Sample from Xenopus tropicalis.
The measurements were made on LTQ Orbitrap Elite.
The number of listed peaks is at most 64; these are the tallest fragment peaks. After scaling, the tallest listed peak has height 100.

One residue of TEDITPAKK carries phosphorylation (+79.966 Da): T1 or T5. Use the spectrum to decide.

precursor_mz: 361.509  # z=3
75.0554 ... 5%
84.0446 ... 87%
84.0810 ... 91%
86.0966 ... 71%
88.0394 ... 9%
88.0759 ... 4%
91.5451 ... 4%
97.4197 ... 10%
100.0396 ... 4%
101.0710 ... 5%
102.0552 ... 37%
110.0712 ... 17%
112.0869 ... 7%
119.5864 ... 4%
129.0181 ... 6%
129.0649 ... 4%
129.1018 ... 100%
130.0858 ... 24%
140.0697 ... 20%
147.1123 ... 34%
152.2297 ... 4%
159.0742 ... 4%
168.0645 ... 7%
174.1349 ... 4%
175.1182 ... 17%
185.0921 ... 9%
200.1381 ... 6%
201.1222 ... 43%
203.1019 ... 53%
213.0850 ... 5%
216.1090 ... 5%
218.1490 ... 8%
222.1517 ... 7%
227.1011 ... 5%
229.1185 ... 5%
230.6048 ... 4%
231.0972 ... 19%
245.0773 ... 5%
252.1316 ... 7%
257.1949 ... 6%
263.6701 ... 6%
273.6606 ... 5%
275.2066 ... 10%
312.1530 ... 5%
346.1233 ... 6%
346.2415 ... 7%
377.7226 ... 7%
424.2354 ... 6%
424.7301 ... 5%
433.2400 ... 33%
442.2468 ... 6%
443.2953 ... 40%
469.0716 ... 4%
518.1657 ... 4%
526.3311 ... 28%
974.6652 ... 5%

The site turns out to be T5: TEDIT[Phospho]PAKK. A modification at T5 accounts for b(2) at 231.0972 and b(3) at 346.1233, whereas one at T1 does not.

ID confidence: very high
Peak identities:
* 129.10 = y(1)-18
* 84.08 = Imm-K-17
* 84.04 = Imm-E-18
* 86.10 = Imm-L/I
* 203.10 = a(2)
* 443.30 = y(4)
* 102.06 = Imm-E
* 147.11 = y(1)
* 526.33 = y(5)-98
* 130.09 = y(1)-17
* 231.10 = b(2)
* 275.21 = y(2)
* 88.04 = Imm-D
* 377.72 = y(7)-98(2+)
* 346.24 = y(3)
* 222.15 = y(4)(2+)
* 346.12 = b(3)
* 442.25 = y(8)-98(2+)
* 263.67 = y(5)-98(2+)
* 257.19 = y(2)-18
* 213.09 = b(2)-18